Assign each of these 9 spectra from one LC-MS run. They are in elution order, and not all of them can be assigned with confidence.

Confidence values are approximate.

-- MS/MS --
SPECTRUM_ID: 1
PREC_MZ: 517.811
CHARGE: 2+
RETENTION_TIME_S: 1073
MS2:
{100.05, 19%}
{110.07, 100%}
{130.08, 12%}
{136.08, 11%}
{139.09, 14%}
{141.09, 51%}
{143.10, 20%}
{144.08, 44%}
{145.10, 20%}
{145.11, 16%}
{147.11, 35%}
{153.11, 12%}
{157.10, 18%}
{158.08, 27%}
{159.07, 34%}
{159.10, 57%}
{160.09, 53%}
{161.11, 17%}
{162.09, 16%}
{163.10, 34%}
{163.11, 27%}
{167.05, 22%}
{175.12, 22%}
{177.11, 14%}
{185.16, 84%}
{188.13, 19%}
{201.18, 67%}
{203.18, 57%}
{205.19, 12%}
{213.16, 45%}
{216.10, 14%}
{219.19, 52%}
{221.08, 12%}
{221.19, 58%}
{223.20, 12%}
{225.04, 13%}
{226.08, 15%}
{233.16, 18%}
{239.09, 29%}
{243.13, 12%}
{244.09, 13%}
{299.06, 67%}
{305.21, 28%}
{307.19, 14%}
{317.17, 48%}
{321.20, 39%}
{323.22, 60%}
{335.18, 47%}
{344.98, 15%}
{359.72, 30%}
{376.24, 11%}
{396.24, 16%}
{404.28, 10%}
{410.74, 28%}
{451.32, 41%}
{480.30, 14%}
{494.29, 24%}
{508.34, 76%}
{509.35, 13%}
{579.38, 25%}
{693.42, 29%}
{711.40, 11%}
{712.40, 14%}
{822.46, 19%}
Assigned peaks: 185.16 (a2) | 213.16 (b2) | 451.32 (y1) | 508.34 (y2) | 579.38 (y3) | 693.42 (y4) | 822.46 (y5)
Best hit: VLENAGK[iTRAQ8plex]
Confidence in the match: 99%

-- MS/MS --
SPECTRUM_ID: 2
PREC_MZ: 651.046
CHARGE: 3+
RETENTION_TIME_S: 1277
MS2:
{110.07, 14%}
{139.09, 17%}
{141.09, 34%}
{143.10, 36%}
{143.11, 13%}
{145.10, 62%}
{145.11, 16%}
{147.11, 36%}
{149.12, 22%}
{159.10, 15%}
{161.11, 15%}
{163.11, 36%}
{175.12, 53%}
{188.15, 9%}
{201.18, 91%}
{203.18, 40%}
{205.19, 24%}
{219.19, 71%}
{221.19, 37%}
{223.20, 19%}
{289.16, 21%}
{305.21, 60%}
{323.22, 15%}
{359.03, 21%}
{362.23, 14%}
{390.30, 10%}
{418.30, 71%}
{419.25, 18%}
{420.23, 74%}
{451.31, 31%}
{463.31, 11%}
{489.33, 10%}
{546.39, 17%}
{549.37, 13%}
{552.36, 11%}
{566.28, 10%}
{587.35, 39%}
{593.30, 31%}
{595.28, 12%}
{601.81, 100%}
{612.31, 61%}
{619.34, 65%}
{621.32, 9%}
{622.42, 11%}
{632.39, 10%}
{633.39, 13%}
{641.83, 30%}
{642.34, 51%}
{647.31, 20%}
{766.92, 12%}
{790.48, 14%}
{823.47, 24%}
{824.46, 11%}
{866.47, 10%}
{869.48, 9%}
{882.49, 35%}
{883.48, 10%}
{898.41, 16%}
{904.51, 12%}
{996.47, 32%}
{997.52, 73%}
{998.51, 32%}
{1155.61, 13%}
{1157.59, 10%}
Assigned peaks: 175.12 (y1) | 289.16 (y2) | 390.30 (a1) | 418.30 (b1) | 489.33 (b2) | 595.28 (y5-NH3) | 612.31 (y5) | 766.92 (y11(2+))
Best hit: [iTRAQ8plex]-IATTSQK[iTRAQ8plex]PPENR selected as M+1
Confidence in the match: 70%

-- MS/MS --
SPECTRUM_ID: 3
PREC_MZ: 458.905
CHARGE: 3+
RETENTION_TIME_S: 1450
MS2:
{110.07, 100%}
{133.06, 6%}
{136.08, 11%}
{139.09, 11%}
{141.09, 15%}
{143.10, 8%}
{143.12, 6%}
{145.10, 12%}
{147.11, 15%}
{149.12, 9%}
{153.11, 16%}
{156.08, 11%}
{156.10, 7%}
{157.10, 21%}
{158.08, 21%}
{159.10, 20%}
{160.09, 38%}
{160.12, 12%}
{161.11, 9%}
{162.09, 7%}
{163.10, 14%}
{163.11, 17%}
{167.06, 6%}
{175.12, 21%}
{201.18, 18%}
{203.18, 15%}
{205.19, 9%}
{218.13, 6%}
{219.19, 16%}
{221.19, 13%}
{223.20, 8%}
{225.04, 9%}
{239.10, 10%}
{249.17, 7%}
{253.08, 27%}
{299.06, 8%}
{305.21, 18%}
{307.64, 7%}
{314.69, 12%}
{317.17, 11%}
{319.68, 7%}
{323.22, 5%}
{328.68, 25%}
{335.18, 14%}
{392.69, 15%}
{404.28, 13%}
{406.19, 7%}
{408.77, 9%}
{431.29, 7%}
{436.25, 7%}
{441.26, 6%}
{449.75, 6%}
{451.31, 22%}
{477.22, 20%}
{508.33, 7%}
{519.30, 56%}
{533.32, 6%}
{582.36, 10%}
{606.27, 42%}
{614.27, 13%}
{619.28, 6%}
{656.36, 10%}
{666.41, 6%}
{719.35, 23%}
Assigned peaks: 110.07 (H immonium) | 175.12 (y1) | 319.68 (b3-H2O(2+)) | 328.68 (b3(2+)) | 404.28 (b1) | 406.19 (y3) | 449.75 (b5(2+)) | 477.22 (y4) | 519.30 (b2) | 606.27 (y5) | 656.36 (b3) | 719.35 (y6)
Best hit: [iTRAQ8plex]-VDHLEAC[Carbamidomethyl]AR
Confidence in the match: 99%

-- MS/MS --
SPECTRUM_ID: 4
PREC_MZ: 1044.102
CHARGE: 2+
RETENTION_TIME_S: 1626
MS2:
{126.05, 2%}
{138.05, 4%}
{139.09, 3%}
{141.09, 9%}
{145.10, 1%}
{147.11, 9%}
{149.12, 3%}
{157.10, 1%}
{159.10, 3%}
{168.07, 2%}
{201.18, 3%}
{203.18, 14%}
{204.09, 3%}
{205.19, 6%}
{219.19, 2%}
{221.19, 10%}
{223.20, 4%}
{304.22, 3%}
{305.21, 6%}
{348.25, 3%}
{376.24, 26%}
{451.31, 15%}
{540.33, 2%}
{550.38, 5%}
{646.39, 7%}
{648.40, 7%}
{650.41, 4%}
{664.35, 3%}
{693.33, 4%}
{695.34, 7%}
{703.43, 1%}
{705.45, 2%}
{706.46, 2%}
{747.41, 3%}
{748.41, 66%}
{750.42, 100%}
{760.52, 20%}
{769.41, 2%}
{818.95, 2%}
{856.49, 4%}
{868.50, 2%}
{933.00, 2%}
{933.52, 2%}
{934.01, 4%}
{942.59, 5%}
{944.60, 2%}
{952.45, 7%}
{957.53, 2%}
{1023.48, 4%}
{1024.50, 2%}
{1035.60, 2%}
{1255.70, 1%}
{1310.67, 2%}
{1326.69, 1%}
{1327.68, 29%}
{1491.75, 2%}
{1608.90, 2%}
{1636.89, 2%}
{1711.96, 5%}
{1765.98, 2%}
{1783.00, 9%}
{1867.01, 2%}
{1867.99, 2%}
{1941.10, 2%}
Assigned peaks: 348.25 (a1) | 376.24 (b1) | 451.31 (y1) | 550.38 (y2) | 664.35 (b11(2+)) | 760.52 (y4) | 769.41 (b13(2+)) | 818.95 (b14(2+)) | 856.49 (y14(2+)) | 957.53 (b7) | 1035.60 (prec-NH3(2+)) | 1310.67 (b11-NH3) | 1327.68 (b11) | 1608.90 (a14) | 1636.89 (b14) | 1711.96 (y14)
Best hit: [iTRAQ8plex]-APAGAERPSADPIVK[iTRAQ8plex]
Confidence in the match: 45%

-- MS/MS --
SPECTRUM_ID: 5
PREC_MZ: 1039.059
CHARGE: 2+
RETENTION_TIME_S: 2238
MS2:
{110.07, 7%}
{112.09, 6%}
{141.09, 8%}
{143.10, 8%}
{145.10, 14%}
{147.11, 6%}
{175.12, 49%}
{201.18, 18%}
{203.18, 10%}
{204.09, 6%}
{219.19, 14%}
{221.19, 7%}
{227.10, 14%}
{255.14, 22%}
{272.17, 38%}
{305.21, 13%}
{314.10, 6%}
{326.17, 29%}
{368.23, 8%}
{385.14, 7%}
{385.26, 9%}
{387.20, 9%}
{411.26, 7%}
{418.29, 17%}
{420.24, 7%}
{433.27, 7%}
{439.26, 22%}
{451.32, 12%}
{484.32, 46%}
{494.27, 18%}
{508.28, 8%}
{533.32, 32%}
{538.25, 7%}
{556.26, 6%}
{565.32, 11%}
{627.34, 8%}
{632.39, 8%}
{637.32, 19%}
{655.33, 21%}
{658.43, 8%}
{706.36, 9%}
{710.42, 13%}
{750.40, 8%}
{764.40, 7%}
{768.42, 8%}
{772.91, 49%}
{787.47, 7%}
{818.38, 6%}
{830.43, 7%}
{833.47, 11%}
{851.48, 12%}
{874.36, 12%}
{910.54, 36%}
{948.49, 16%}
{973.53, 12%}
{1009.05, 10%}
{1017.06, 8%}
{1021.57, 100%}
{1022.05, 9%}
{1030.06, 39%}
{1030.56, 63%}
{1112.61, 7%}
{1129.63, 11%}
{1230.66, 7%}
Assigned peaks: 112.09 (R-NH3 immonium) | 175.12 (y1) | 418.29 (b1) | 533.32 (b2) | 565.32 (y10(2+)) | 632.39 (b3) | 637.32 (b9-NH3(2+)) | 658.43 (y6) | 764.40 (y14-NH3(2+)) | 772.91 (y14(2+)) | 787.47 (y7) | 830.43 (y15(2+)) | 833.47 (b5) | 948.49 (b6) | 973.53 (y9) | 1030.06 (prec-H2O(2+)) | 1030.56 (prec-NH3(2+)) | 1112.61 (y10-NH3) | 1129.63 (y10)
Best hit: [iTRAQ8plex]-IDVSNN[Deamidated]RGEEVLATVR
Confidence in the match: 99%

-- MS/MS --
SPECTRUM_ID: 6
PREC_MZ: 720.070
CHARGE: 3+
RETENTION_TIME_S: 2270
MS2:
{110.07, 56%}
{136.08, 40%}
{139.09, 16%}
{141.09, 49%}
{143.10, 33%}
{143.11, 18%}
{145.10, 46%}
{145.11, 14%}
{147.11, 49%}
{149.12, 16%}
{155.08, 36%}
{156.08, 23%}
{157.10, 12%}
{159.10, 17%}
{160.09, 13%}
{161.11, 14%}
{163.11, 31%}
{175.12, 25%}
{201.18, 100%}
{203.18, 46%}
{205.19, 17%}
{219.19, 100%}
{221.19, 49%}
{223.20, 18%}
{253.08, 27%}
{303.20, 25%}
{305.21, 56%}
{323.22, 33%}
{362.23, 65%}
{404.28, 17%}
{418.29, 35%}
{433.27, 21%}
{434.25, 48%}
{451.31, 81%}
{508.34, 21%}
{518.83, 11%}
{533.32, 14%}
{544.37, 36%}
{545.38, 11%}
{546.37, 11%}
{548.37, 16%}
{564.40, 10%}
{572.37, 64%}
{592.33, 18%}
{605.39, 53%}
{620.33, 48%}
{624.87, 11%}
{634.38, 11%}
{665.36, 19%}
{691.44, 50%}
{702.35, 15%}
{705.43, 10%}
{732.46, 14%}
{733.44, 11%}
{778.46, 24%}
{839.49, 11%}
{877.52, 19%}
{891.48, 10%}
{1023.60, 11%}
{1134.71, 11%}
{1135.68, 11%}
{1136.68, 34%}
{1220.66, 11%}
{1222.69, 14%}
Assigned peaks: 303.20 (y3(2+)) | 433.27 (b1) | 451.31 (y1) | 508.34 (y2) | 605.39 (y3) | 732.46 (b4) | 839.49 (y5) | 1220.66 (b9)
Best hit: [iTRAQ8plex]-QISVGSQSEVSFPGK[iTRAQ8plex]
Confidence in the match: 70%

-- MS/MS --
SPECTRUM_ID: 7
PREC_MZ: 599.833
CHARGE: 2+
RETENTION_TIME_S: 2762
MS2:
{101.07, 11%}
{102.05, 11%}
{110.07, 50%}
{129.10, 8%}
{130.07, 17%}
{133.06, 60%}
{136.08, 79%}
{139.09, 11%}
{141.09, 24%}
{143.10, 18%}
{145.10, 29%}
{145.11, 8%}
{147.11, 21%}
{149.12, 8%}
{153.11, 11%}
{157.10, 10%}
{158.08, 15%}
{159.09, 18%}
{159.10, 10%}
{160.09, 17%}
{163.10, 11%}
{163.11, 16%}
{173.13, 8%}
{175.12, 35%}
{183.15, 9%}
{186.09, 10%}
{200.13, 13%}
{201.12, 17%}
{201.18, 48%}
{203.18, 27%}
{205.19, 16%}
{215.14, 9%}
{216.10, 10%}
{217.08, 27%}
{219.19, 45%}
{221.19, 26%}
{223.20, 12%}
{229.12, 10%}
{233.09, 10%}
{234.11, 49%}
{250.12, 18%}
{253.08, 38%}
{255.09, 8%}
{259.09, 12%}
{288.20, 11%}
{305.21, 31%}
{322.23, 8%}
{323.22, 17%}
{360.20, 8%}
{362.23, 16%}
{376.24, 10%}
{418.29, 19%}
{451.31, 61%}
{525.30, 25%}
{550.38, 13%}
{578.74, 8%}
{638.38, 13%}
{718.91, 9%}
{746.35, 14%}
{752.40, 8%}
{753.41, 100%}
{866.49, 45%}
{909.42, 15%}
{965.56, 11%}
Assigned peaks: 133.06 (y1) | 136.08 (Y immonium) | 216.10 (y2-H2O) | 217.08 (y2-NH3) | 234.11 (y2) | 362.23 (b1) | 525.30 (b2) | 638.38 (b3) | 753.41 (b4) | 866.49 (b5) | 965.56 (b6)
Best hit: [iTRAQ8plex]-GYLDLVTN
Confidence in the match: 99%

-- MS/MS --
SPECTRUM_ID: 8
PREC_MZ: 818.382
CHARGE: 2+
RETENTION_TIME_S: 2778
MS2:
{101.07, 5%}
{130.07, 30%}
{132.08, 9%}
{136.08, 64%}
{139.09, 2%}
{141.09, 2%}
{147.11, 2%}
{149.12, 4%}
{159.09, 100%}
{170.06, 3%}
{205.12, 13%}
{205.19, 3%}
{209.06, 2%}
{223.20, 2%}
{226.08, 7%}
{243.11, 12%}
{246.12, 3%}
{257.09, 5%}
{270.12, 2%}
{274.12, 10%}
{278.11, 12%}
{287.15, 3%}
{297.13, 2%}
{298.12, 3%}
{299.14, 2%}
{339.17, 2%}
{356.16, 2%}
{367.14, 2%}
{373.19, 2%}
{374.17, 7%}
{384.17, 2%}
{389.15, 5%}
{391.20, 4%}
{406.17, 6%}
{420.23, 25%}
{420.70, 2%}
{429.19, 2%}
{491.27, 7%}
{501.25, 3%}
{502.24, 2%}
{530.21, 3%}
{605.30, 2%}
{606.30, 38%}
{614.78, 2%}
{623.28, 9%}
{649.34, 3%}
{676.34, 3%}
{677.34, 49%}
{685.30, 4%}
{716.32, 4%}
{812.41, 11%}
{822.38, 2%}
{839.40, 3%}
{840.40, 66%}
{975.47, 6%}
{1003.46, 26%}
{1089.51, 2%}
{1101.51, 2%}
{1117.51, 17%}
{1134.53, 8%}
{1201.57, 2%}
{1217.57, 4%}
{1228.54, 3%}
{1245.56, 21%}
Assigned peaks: 101.07 (Q immonium) | 136.08 (Y immonium) | 159.09 (W immonium) | 205.12 (y2) | 243.11 (internal NQ) | 246.12 (internal WS-CO) | 274.12 (internal WS) | 278.11 (internal YN) | 373.19 (y3-H2O) | 391.20 (y3) | 406.17 (internal YNQ) | 420.23 (b1) | 429.19 (internal NQW) | 491.27 (b2) | 501.25 (y4-H2O) | 606.30 (b3) | 649.34 (a4) | 677.34 (b4) | 812.41 (a5) | 822.38 (b5-H2O) | 840.40 (b5) | 975.47 (a6) | 1003.46 (b6) | 1089.51 (a7) | 1117.51 (b7) | 1217.57 (a8) | 1228.54 (b8-NH3) | 1245.56 (b8)
Best hit: [iTRAQ8plex]-DADAYYNQWSV
Confidence in the match: 99%

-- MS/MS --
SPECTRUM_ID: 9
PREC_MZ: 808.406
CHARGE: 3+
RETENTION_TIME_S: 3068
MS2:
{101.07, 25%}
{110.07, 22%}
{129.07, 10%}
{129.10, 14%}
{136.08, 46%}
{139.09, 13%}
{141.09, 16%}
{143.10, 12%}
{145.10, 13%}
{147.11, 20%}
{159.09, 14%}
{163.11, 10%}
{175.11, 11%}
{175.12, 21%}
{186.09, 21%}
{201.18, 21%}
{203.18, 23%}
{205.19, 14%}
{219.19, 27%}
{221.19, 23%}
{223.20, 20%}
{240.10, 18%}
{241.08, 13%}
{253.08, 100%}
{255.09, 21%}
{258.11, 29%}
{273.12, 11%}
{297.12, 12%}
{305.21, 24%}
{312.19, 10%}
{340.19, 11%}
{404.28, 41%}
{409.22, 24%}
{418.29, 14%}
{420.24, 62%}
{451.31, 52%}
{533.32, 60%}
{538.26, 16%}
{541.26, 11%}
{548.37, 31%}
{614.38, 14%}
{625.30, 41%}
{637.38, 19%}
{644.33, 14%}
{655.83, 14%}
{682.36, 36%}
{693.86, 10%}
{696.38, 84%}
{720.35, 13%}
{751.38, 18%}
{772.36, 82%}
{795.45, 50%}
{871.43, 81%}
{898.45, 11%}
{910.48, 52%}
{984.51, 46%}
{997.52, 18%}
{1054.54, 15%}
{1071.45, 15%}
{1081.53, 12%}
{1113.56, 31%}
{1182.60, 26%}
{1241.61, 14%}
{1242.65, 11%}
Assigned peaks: 101.07 (Q immonium) | 136.08 (Y immonium) | 175.12 (y1) | 186.09 (internal GQ) | 240.10 (internal QE-H2O) | 258.11 (internal QE) | 273.12 (internal SGQ) | 409.22 (y3) | 420.24 (b1) | 533.32 (b2) | 538.26 (y4) | 625.30 (y5) | 696.38 (b3) | 772.36 (y6) | 795.45 (b4) | 871.43 (y7) | 910.48 (b5) | 984.51 (y8) | 997.52 (b6) | 1054.54 (b7) | 1113.56 (y9) | 1182.60 (b8) | 1241.61 (y10)
Best hit: [iTRAQ8plex]-DIYVDSGQQEIVFSEFSR
Confidence in the match: 99%

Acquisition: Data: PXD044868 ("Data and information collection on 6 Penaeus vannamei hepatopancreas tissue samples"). Sample from Penaeus vannamei. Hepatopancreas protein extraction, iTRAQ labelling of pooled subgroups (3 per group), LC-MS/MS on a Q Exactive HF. The sample: material: hepatopancreas; treatment: white spot syndrome virus infection; time: 12 h post infection. The protease used was trypsin. Acquisition was done on Q Exactive HF.